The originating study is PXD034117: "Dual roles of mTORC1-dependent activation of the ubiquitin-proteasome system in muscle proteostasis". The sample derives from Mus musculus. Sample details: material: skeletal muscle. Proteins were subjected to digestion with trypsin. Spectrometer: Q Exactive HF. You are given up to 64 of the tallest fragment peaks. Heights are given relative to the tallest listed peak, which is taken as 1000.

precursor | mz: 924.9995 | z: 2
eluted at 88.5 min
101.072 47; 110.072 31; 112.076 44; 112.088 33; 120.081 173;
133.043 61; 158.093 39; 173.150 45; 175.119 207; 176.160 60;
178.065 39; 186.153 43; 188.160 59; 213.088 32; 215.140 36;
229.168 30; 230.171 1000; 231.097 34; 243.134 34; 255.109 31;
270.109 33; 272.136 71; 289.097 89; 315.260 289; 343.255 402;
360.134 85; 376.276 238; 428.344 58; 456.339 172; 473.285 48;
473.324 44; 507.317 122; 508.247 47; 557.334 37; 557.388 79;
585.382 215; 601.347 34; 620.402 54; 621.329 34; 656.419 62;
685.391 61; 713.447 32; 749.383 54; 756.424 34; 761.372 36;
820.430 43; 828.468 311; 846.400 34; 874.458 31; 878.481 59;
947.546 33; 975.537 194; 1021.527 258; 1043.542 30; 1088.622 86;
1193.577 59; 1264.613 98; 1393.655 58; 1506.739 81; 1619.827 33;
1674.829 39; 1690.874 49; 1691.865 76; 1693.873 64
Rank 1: [+229.1629]-LLEAGDFIC[+57.0215]QALNR
P(correct): 99%
Molecular formula: C78[13C]4H134N21[15N]O24S; Precursor mass error: +4.2 ppm; Cleavages seen: 11 of 13; Protein: Hydroxymethylglutaryl-CoA lyase, mitochondrial (Hmgcl, P38060); Protein's organism: Mus musculus; Stretches of unproven order: A11-N13
Labelled peaks:
101.072 47 (immonium Q); 110.072 31 (unknown); 112.076 44 (unknown); 112.088 33 (immonium R-NH3); 120.081 173 (immonium F);
133.043 61 (immonium C(cam)); 158.093 39 (y(1)-NH3+); 173.150 45 (unknown); 175.119 207 (y(1)+); 176.160 60 (unknown);
178.065 39 (unknown); 186.153 43 (unknown); 188.160 59 (unknown); 213.088 32 (unknown); 215.140 36 (int. LE-CO);
229.168 30 (unknown); 230.171 1000 (cleaved tag); 231.097 34 (unknown); 243.134 34 (int. LE); 255.109 31 (unknown);
270.109 33 (unknown); 272.136 71 (y(2)-NH3+); 289.097 89 (int. C[+57.0215]Q); 315.260 289 (a(1)+); 343.255 402 (b(1)+);
360.134 85 (int. C[+57.0215]QA); 376.276 238 (unknown); 428.344 58 (a(2)+); 456.339 172 (b(2)+); 473.285 48 (y(4)+);
473.324 44 (unknown); 507.317 122 (unknown); 508.247 47 (unknown); 557.334 37 (unknown); 557.388 79 (a(3)+);
585.382 215 (b(3)+); 601.347 34 (y(5)+); 620.402 54 (unknown); 621.329 34 (unknown); 656.419 62 (b(4)+);
685.391 61 (unknown); 713.447 32 (b(5)+); 749.383 54 (unknown); 756.424 34 (unknown); 761.372 36 (y(6)+);
820.430 43 (unknown); 828.468 311 (b(6)+); 846.400 34 (unknown); 874.458 31 (y(7)+); 878.481 59 (unknown);
947.546 33 (a(7)+); 975.537 194 (b(7)+); 1021.527 258 (y(8)+); 1043.542 30 (unknown); 1088.622 86 (b(8)+);
1193.577 59 (y(10)+); 1264.613 98 (y(11)+); 1393.655 58 (y(12)+); 1506.739 81 (y(13)+); 1619.827 33 (unknown);
1674.829 39 (unknown); 1690.874 49 (unknown); 1691.865 76 (unknown); 1693.873 64 (unknown)